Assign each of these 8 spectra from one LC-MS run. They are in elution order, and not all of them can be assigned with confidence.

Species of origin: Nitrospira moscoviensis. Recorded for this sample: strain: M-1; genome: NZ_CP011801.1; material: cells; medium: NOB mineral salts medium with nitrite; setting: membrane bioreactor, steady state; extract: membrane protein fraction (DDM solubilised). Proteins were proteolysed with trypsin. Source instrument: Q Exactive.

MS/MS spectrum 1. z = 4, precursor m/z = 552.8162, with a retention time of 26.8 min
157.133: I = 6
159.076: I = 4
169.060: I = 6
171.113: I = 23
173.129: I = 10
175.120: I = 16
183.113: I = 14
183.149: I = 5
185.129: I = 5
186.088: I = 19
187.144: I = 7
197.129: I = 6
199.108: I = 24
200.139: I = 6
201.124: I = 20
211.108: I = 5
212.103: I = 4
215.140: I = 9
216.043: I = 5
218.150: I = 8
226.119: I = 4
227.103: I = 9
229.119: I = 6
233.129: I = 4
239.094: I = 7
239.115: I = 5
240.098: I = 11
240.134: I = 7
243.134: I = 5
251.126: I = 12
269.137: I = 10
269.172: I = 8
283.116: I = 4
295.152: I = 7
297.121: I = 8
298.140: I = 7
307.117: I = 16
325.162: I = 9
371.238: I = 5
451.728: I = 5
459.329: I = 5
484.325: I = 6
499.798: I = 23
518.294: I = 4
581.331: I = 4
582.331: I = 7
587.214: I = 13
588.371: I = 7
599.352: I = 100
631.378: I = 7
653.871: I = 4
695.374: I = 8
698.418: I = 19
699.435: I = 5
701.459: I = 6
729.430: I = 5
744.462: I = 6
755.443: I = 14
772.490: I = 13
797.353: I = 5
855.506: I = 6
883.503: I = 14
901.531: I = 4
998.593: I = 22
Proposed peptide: RLTLDVGQQPTPEALEKLAK at M+1
Confidence: fairly high
Bond coverage: 13 of 19
Peak annotations:
157.133: I = 6 (internal-AL-CO)
159.076: I = 4 (?)
169.060: I = 6 (?)
171.113: I = 23 (internal-PT-CO)
173.129: I = 10 (?)
175.120: I = 16 (?)
183.113: I = 14 (?)
183.149: I = 5 (?)
185.129: I = 5 (internal-AL)
186.088: I = 19 (internal-GQ)
187.144: I = 7 (internal-LT-CO)
197.129: I = 6 (internal-LT-H2O)
199.108: I = 24 (internal-PT)
200.139: I = 6 (y2-H2O)
201.124: I = 20 (y2-NH3)
211.108: I = 5 (?)
212.103: I = 4 (?)
215.140: I = 9 (internal-LT)
216.043: I = 5 (?)
218.150: I = 8 (y2)
226.119: I = 4 (internal-QP)
227.103: I = 9 (internal-PE)
229.119: I = 6 (internal-LD)
233.129: I = 4 (?)
239.094: I = 7 (?)
239.115: I = 5 (?)
240.098: I = 11 (?)
240.134: I = 7 (?)
243.134: I = 5 (internal-LE)
251.126: I = 12 (?)
269.137: I = 10 (?)
269.172: I = 8 (?)
283.116: I = 4 (?)
295.152: I = 7 (?)
297.121: I = 8 (?)
298.140: I = 7 (internal-PEA)
307.117: I = 16 (?)
325.162: I = 9 (?)
371.238: I = 5 (b3)
451.728: I = 5 (?)
459.329: I = 5 (y4)
484.325: I = 6 (b4)
499.798: I = 23 (y9^2)
518.294: I = 4 (?)
581.331: I = 4 (?)
582.331: I = 7 (b5-NH3)
587.214: I = 13 (?)
588.371: I = 7 (y5)
599.352: I = 100 (b5)
631.378: I = 7 (?)
653.871: I = 4 (?)
695.374: I = 8 (?)
698.418: I = 19 (b6)
699.435: I = 5 (?)
701.459: I = 6 (y6)
729.430: I = 5 (?)
744.462: I = 6 (?)
755.443: I = 14 (b7)
772.490: I = 13 (y7)
797.353: I = 5 (?)
855.506: I = 6 (a8)
883.503: I = 14 (b8)
901.531: I = 4 (y8)
998.593: I = 22 (y9)

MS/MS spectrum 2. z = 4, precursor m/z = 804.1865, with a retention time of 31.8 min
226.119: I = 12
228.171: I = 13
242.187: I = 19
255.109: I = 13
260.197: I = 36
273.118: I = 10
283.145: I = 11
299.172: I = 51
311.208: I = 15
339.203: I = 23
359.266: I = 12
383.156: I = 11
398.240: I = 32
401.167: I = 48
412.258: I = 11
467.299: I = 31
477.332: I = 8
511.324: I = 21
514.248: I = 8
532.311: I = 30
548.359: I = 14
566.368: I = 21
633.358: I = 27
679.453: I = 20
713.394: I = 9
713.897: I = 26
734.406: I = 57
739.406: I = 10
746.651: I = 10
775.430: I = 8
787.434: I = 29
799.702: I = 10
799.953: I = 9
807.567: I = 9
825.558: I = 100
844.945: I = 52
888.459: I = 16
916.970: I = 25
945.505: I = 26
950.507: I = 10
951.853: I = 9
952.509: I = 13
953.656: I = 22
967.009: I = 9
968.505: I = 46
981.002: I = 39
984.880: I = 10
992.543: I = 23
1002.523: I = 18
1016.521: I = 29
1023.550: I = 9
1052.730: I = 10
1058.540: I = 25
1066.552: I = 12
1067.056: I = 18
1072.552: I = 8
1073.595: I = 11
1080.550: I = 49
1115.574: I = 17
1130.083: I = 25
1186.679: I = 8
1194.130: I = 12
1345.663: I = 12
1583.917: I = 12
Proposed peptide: AQVVLKPGESKYIGIPTSDLFYATTGNTLK at M+2
Confidence: fairly high
Bond coverage: 11 of 29
Peak annotations:
226.119: I = 12 (?)
228.171: I = 13 (?)
242.187: I = 19 (y2-H2O)
255.109: I = 13 (internal-TGN-H2O)
260.197: I = 36 (y2)
273.118: I = 10 (internal-TGN)
283.145: I = 11 (?)
299.172: I = 51 (b3)
311.208: I = 15 (b6-H2O^2)
339.203: I = 23 (?)
359.266: I = 12 (?)
383.156: I = 11 (?)
398.240: I = 32 (b4)
401.167: I = 48 (internal-PTSD)
412.258: I = 11 (?)
467.299: I = 31 (?)
477.332: I = 8 (?)
511.324: I = 21 (b5)
514.248: I = 8 (internal-PTSDL)
532.311: I = 30 (y5)
548.359: I = 14 (?)
566.368: I = 21 (?)
633.358: I = 27 (y6)
679.453: I = 20 (?)
713.394: I = 9 (?)
713.897: I = 26 (?)
734.406: I = 57 (y7)
739.406: I = 10 (?)
746.651: I = 10 (?)
775.430: I = 8 (?)
787.434: I = 29 (y8-H2O)
799.702: I = 10 (?)
799.953: I = 9 (?)
807.567: I = 9 (?)
825.558: I = 100 (?)
844.945: I = 52 (?)
888.459: I = 16 (?)
916.970: I = 25 (?)
945.505: I = 26 (?)
950.507: I = 10 (?)
951.853: I = 9 (?)
952.509: I = 13 (?)
953.656: I = 22 (?)
967.009: I = 9 (?)
968.505: I = 46 (y9)
981.002: I = 39 (?)
984.880: I = 10 (?)
992.543: I = 23 (b19^2)
1002.523: I = 18 (?)
1016.521: I = 29 (?)
1023.550: I = 9 (?)
1052.730: I = 10 (?)
1058.540: I = 25 (?)
1066.552: I = 12 (?)
1067.056: I = 18 (?)
1072.552: I = 8 (?)
1073.595: I = 11 (?)
1080.550: I = 49 (?)
1115.574: I = 17 (y10)
1130.083: I = 25 (?)
1186.679: I = 8 (?)
1194.130: I = 12 (?)
1345.663: I = 12 (?)
1583.917: I = 12 (b15)

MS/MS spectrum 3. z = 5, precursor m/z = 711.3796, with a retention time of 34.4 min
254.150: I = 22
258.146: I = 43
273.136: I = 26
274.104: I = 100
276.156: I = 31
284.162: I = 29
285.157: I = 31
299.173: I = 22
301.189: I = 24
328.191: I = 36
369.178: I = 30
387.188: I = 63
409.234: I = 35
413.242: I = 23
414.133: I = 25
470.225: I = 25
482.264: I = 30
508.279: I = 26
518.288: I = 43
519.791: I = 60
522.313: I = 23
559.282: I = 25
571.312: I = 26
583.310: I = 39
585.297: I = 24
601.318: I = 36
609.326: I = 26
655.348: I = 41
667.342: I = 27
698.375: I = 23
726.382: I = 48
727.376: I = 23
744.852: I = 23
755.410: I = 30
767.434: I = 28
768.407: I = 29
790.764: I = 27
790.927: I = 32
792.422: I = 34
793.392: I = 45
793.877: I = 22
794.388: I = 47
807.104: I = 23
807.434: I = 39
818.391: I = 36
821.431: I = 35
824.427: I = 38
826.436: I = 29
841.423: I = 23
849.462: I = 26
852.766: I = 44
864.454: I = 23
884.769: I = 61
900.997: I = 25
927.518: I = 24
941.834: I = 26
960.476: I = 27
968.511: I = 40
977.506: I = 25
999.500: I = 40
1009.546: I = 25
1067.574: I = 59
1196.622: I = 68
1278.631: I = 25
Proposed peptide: TLSADLLALPPFQRDNYVTTHEVEIAHLEEK at M+3
Confidence: low
Runners-up: TLSADLLALPPFQRDN[Deamidated]YVTTHEVEIAHLEEK at M+2, very low; TLSADLLALPPFQ[Deamidated]RDNYVTTHEVEIAHLEEK at M+2, very low
Either deamidation, or the instrument picked a heavier isotope.
Peak annotations, assuming the first:
254.150: I = 22 (?)
258.146: I = 43 (y2-H2O)
273.136: I = 26 (?)
274.104: I = 100 (internal-SAD)
276.156: I = 31 (y2)
284.162: I = 29 (b3-H2O)
285.157: I = 31 (?)
299.173: I = 22 (?)
301.189: I = 24 (?)
328.191: I = 36 (?)
369.178: I = 30 (?)
387.188: I = 63 (y3-H2O)
409.234: I = 35 (?)
413.242: I = 23 (internal-ADLL)
414.133: I = 25 (?)
470.225: I = 25 (b5-H2O)
482.264: I = 30 (?)
508.279: I = 26 (?)
518.288: I = 43 (y4)
519.791: I = 60 (?)
522.313: I = 23 (?)
559.282: I = 25 (?)
571.312: I = 26 (?)
583.310: I = 39 (b6-H2O)
585.297: I = 24 (?)
601.318: I = 36 (b6)
609.326: I = 26 (?)
655.348: I = 41 (y5)
667.342: I = 27 (y11^2)
698.375: I = 23 (?)
726.382: I = 48 (y6)
727.376: I = 23 (?)
744.852: I = 23 (?)
755.410: I = 30 (?)
767.434: I = 28 (b8-H2O)
768.407: I = 29 (?)
790.764: I = 27 (?)
790.927: I = 32 (?)
792.422: I = 34 (?)
793.392: I = 45 (?)
793.877: I = 22 (?)
794.388: I = 47 (?)
807.104: I = 23 (?)
807.434: I = 39 (?)
818.391: I = 36 (?)
821.431: I = 35 (?)
824.427: I = 38 (?)
826.436: I = 29 (?)
841.423: I = 23 (?)
849.462: I = 26 (?)
852.766: I = 44 (?)
864.454: I = 23 (?)
884.769: I = 61 (y22^3)
900.997: I = 25 (?)
927.518: I = 24 (?)
941.834: I = 26 (?)
960.476: I = 27 (?)
968.511: I = 40 (y8)
977.506: I = 25 (?)
999.500: I = 40 (?)
1009.546: I = 25 (?)
1067.574: I = 59 (y9)
1196.622: I = 68 (y10)
1278.631: I = 25 (?)

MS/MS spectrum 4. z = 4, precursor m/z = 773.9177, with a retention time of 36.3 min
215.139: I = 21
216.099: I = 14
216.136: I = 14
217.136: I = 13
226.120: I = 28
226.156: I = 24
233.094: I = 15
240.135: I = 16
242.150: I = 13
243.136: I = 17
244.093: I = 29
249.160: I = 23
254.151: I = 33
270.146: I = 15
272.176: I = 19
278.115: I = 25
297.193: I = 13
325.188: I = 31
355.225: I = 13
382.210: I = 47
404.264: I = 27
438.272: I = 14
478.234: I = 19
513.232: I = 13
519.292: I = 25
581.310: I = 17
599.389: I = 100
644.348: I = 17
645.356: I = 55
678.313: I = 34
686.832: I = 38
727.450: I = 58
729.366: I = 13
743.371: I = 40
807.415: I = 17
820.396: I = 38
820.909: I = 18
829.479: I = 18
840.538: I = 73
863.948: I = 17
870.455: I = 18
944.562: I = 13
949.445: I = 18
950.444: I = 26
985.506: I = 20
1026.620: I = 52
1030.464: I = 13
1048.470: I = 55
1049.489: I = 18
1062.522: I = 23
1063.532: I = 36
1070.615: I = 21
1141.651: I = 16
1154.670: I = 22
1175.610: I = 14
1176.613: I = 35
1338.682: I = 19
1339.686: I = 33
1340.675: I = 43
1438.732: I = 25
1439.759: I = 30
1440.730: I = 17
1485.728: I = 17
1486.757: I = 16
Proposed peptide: EARDKEGFDPGAVIPGVQAQWIQPLTIR at M+1
Confidence: fairly high
Bond coverage: 9 of 27
Peak annotations:
215.139: I = 21 (?)
216.099: I = 14 (?)
216.136: I = 14 (?)
217.136: I = 13 (?)
226.120: I = 28 (internal-PGA)
226.156: I = 24 (?)
233.094: I = 15 (?)
240.135: I = 16 (?)
242.150: I = 13 (?)
243.136: I = 17 (?)
244.093: I = 29 (?)
249.160: I = 23 (?)
254.151: I = 33 (internal-PGV)
270.146: I = 15 (?)
272.176: I = 19 (?)
278.115: I = 25 (?)
297.193: I = 13 (?)
325.188: I = 31 (internal-PGAV)
355.225: I = 13 (y6-H2O^2)
382.210: I = 47 (internal-PGVQ)
404.264: I = 27 (?)
438.272: I = 14 (internal-PGAVI)
478.234: I = 19 (?)
513.232: I = 13 (?)
519.292: I = 25 (?)
581.310: I = 17 (internal-PGVQAQ)
599.389: I = 100 (y5)
644.348: I = 17 (?)
645.356: I = 55 (?)
678.313: I = 34 (b13-NH3^2)
686.832: I = 38 (b13^2)
727.450: I = 58 (y6)
729.366: I = 13 (b6)
743.371: I = 40 (b14^2)
807.415: I = 17 (?)
820.396: I = 38 (?)
820.909: I = 18 (?)
829.479: I = 18 (?)
840.538: I = 73 (y7)
863.948: I = 17 (?)
870.455: I = 18 (?)
944.562: I = 13 (?)
949.445: I = 18 (?)
950.444: I = 26 (?)
985.506: I = 20 (?)
1026.620: I = 52 (y8)
1030.464: I = 13 (b9-H2O)
1048.470: I = 55 (b9)
1049.489: I = 18 (?)
1062.522: I = 23 (?)
1063.532: I = 36 (?)
1070.615: I = 21 (?)
1141.651: I = 16 (?)
1154.670: I = 22 (y9)
1175.610: I = 14 (?)
1176.613: I = 35 (?)
1338.682: I = 19 (?)
1339.686: I = 33 (?)
1340.675: I = 43 (?)
1438.732: I = 25 (?)
1439.759: I = 30 (?)
1440.730: I = 17 (?)
1485.728: I = 17 (b14)
1486.757: I = 16 (?)

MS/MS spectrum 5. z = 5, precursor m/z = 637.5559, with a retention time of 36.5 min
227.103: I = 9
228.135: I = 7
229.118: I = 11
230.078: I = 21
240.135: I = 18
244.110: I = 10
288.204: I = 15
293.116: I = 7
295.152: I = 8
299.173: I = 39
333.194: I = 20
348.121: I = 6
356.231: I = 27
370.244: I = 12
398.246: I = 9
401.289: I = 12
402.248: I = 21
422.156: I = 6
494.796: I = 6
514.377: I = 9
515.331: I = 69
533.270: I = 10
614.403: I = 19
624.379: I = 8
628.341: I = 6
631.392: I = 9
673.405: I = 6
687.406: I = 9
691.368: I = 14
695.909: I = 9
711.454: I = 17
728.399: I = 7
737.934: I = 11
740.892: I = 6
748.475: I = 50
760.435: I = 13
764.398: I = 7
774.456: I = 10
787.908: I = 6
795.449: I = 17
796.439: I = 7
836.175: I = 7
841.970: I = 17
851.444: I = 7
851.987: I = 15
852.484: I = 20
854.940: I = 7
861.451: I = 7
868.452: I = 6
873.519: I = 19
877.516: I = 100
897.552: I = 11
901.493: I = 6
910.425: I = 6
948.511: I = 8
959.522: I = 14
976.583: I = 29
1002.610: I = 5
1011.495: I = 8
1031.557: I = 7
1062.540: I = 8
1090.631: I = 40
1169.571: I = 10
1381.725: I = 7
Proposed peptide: LVEKERPEVWDVLDEVIREHPVLLNR at M+1
Confidence: fairly high
Bond coverage: 10 of 25
Peak annotations:
227.103: I = 9 (?)
228.135: I = 7 (?)
229.118: I = 11 (?)
230.078: I = 21 (?)
240.135: I = 18 (?)
244.110: I = 10 (?)
288.204: I = 15 (?)
293.116: I = 7 (?)
295.152: I = 8 (?)
299.173: I = 39 (?)
333.194: I = 20 (?)
348.121: I = 6 (?)
356.231: I = 27 (y6^2)
370.244: I = 12 (?)
398.246: I = 9 (?)
401.289: I = 12 (?)
402.248: I = 21 (y3)
422.156: I = 6 (?)
494.796: I = 6 (?)
514.377: I = 9 (?)
515.331: I = 69 (y4)
533.270: I = 10 (?)
614.403: I = 19 (y5)
624.379: I = 8 (?)
628.341: I = 6 (?)
631.392: I = 9 (?)
673.405: I = 6 (y11^2)
687.406: I = 9 (?)
691.368: I = 14 (b11^2)
695.909: I = 9 (?)
711.454: I = 17 (y6)
728.399: I = 7 (?)
737.934: I = 11 (y12^2)
740.892: I = 6 (b12^2)
748.475: I = 50 (?)
760.435: I = 13 (?)
764.398: I = 7 (?)
774.456: I = 10 (?)
787.908: I = 6 (?)
795.449: I = 17 (y13^2)
796.439: I = 7 (p^4)
836.175: I = 7 (?)
841.970: I = 17 (?)
851.444: I = 7 (?)
851.987: I = 15 (y14^2)
852.484: I = 20 (b7)
854.940: I = 7 (b14^2)
861.451: I = 7 (?)
868.452: I = 6 (?)
873.519: I = 19 (?)
877.516: I = 100 (?)
897.552: I = 11 (?)
901.493: I = 6 (?)
910.425: I = 6 (?)
948.511: I = 8 (?)
959.522: I = 14 (?)
976.583: I = 29 (?)
1002.610: I = 5 (?)
1011.495: I = 8 (?)
1031.557: I = 7 (?)
1062.540: I = 8 (?)
1090.631: I = 40 (?)
1169.571: I = 10 (?)
1381.725: I = 7 (b11)

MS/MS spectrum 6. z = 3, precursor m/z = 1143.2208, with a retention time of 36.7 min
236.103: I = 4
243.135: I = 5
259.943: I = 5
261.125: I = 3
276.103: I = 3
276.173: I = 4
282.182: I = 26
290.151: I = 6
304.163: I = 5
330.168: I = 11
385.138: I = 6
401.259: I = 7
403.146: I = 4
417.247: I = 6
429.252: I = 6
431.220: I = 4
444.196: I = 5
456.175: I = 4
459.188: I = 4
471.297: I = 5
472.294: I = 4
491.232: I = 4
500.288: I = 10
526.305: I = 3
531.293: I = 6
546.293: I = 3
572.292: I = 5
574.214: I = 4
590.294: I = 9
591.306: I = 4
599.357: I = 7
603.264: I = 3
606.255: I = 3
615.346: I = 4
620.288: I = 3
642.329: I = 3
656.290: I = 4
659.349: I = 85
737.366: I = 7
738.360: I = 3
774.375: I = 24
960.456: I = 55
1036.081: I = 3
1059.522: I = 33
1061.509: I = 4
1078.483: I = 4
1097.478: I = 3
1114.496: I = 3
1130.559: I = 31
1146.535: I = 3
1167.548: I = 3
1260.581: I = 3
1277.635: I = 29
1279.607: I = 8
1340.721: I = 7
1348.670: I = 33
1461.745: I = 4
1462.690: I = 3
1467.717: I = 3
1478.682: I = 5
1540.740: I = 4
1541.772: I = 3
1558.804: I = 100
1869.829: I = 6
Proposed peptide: SLETGDANDTQFKAGM[Oxidation]SVPIAFAVWDGANIER at M+1
Confidence: fairly high
Bond coverage: 16 of 31
Peak annotations:
236.103: I = 4 (?)
243.135: I = 5 (internal-LE)
259.943: I = 5 (?)
261.125: I = 3 (?)
276.103: I = 3 (internal-AGM[Oxidation])
276.173: I = 4 (internal-FK)
282.182: I = 26 (internal-PIA)
290.151: I = 6 (internal-AFA)
304.163: I = 5 (y2)
330.168: I = 11 (b3)
385.138: I = 6 (?)
401.259: I = 7 (?)
403.146: I = 4 (internal-ETGD)
417.247: I = 6 (y3)
429.252: I = 6 (internal-PIAF)
431.220: I = 4 (b4)
444.196: I = 5 (?)
456.175: I = 4 (?)
459.188: I = 4 (internal-NDTQ)
471.297: I = 5 (?)
472.294: I = 4 (?)
491.232: I = 4 (?)
500.288: I = 10 (internal-PIAFA)
526.305: I = 3 (?)
531.293: I = 6 (y4)
546.293: I = 3 (?)
572.292: I = 5 (?)
574.214: I = 4 (?)
590.294: I = 9 (?)
591.306: I = 4 (?)
599.357: I = 7 (internal-PIAFAV)
603.264: I = 3 (b6)
606.255: I = 3 (?)
615.346: I = 4 (?)
620.288: I = 3 (?)
642.329: I = 3 (y6-NH3)
656.290: I = 4 (b7-H2O)
659.349: I = 85 (y6)
737.366: I = 7 (?)
738.360: I = 3 (?)
774.375: I = 24 (y7)
960.456: I = 55 (y8)
1036.081: I = 3 (?)
1059.522: I = 33 (y9)
1061.509: I = 4 (?)
1078.483: I = 4 (?)
1097.478: I = 3 (?)
1114.496: I = 3 (?)
1130.559: I = 31 (y10)
1146.535: I = 3 (?)
1167.548: I = 3 (?)
1260.581: I = 3 (?)
1277.635: I = 29 (y11)
1279.607: I = 8 (?)
1340.721: I = 7 (?)
1348.670: I = 33 (y12)
1461.745: I = 4 (y13)
1462.690: I = 3 (?)
1467.717: I = 3 (?)
1478.682: I = 5 (b14)
1540.740: I = 4 (y29-NH3^2)
1541.772: I = 3 (y14-NH3)
1558.804: I = 100 (y14)
1869.829: I = 6 (?)

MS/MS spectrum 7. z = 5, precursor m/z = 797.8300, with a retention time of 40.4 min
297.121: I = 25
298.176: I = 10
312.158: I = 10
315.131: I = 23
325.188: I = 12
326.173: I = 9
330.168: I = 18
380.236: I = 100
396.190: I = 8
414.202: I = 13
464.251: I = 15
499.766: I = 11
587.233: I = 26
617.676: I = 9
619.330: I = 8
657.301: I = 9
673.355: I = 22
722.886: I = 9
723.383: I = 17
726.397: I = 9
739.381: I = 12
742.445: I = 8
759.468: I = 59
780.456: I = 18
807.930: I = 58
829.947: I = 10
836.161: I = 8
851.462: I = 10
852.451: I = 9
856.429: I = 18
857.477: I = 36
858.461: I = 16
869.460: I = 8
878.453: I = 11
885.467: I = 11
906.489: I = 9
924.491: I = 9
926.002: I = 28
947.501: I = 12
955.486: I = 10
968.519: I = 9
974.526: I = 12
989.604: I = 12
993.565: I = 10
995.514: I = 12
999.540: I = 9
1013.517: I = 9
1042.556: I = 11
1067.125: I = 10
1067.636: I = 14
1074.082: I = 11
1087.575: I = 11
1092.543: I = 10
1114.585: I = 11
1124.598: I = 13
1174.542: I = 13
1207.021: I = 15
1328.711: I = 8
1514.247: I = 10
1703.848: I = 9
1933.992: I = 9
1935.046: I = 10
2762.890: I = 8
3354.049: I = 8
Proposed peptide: TVEGQVLSLADRLDSLAAFFHVGIVPTGSEDPFALRR at M+1
Confidence: fairly high
Bond coverage: 9 of 36
Peak annotations:
297.121: I = 25 (internal-EGQ-H2O)
298.176: I = 10 (internal-VPT)
312.158: I = 10 (b3-H2O)
315.131: I = 23 (internal-EGQ)
325.188: I = 12 (?)
326.173: I = 9 (?)
330.168: I = 18 (b3)
380.236: I = 100 (y6^2)
396.190: I = 8 (?)
414.202: I = 13 (internal-VEGQ)
464.251: I = 15 (?)
499.766: I = 11 (?)
587.233: I = 26 (internal-PTGSED)
617.676: I = 9 (y17^3)
619.330: I = 8 (?)
657.301: I = 9 (?)
673.355: I = 22 (y12^2)
722.886: I = 9 (y13^2)
723.383: I = 17 (y13^2 M+1)
726.397: I = 9 (?)
739.381: I = 12 (y20^3)
742.445: I = 8 (y6-NH3)
759.468: I = 59 (y6)
780.456: I = 18 (?)
807.930: I = 58 (y15^2)
829.947: I = 10 (?)
836.161: I = 8 (?)
851.462: I = 10 (?)
852.451: I = 9 (?)
856.429: I = 18 (?)
857.477: I = 36 (y16^2)
858.461: I = 16 (?)
869.460: I = 8 (?)
878.453: I = 11 (?)
885.467: I = 11 (?)
906.489: I = 9 (?)
924.491: I = 9 (?)
926.002: I = 28 (y17^2)
947.501: I = 12 (?)
955.486: I = 10 (?)
968.519: I = 9 (?)
974.526: I = 12 (?)
989.604: I = 12 (?)
993.565: I = 10 (?)
995.514: I = 12 (?)
999.540: I = 9 (y18^2)
1013.517: I = 9 (?)
1042.556: I = 11 (?)
1067.125: I = 10 (?)
1067.636: I = 14 (?)
1074.082: I = 11 (?)
1087.575: I = 11 (?)
1092.543: I = 10 (?)
1114.585: I = 11 (?)
1124.598: I = 13 (?)
1174.542: I = 13 (?)
1207.021: I = 15 (?)
1328.711: I = 8 (p^3)
1514.247: I = 10 (?)
1703.848: I = 9 (?)
1933.992: I = 9 (?)
1935.046: I = 10 (?)
2762.890: I = 8 (?)
3354.049: I = 8 (?)

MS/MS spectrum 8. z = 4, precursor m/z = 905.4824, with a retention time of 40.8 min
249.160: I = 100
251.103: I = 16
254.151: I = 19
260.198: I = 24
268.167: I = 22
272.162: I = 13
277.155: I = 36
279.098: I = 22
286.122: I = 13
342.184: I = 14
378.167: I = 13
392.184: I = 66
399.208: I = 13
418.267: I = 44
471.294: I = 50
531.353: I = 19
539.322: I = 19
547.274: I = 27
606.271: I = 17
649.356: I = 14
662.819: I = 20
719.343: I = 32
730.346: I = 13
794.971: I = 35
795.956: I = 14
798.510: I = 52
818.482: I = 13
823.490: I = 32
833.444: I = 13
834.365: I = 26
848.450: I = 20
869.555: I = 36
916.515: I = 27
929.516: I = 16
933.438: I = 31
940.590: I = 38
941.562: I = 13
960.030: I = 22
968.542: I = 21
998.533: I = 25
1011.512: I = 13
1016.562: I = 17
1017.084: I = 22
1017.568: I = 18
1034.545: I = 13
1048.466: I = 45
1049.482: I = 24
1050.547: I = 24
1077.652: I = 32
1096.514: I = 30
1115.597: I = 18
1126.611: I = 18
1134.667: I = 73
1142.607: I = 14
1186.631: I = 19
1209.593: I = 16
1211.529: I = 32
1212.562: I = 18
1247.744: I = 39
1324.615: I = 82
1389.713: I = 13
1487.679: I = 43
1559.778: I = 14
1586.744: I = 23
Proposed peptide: LYDVDGNRYLDYVLSWGPMILGHAAPAVISAIK at M+1
Confidence: high
Bond coverage: 22 of 32
Peak annotations:
249.160: I = 100 (a2)
251.103: I = 16 (internal-YD-CO)
254.151: I = 19 (internal-ISA-H2O)
260.198: I = 24 (y2)
268.167: I = 22 (internal-PAV)
272.162: I = 13 (internal-ISA)
277.155: I = 36 (b2)
279.098: I = 22 (internal-YD)
286.122: I = 13 (internal-GPM)
342.184: I = 14 (internal-PMI)
378.167: I = 13 (internal-YDV)
392.184: I = 66 (b3)
399.208: I = 13 (internal-GPMI)
418.267: I = 44 (y4)
471.294: I = 50 (?)
531.353: I = 19 (y5)
539.322: I = 19 (y11^2)
547.274: I = 27 (?)
606.271: I = 17 (b5)
649.356: I = 14 (?)
662.819: I = 20 (b11^2)
719.343: I = 32 (?)
730.346: I = 13 (?)
794.971: I = 35 (y16^2)
795.956: I = 14 (?)
798.510: I = 52 (y8)
818.482: I = 13 (?)
823.490: I = 32 (y17^2)
833.444: I = 13 (?)
834.365: I = 26 (?)
848.450: I = 20 (?)
869.555: I = 36 (y9)
916.515: I = 27 (y18^2)
929.516: I = 16 (?)
933.438: I = 31 (b8)
940.590: I = 38 (y10)
941.562: I = 13 (?)
960.030: I = 22 (y19^2)
968.542: I = 21 (?)
998.533: I = 25 (?)
1011.512: I = 13 (?)
1016.562: I = 17 (y20^2)
1017.084: I = 22 (?)
1017.568: I = 18 (?)
1034.545: I = 13 (?)
1048.466: I = 45 (?)
1049.482: I = 24 (?)
1050.547: I = 24 (?)
1077.652: I = 32 (y11)
1096.514: I = 30 (b9)
1115.597: I = 18 (?)
1126.611: I = 18 (?)
1134.667: I = 73 (y12)
1142.607: I = 14 (?)
1186.631: I = 19 (?)
1209.593: I = 16 (b10)
1211.529: I = 32 (?)
1212.562: I = 18 (?)
1247.744: I = 39 (y13)
1324.615: I = 82 (b11)
1389.713: I = 13 (?)
1487.679: I = 43 (b12)
1559.778: I = 14 (?)
1586.744: I = 23 (b13)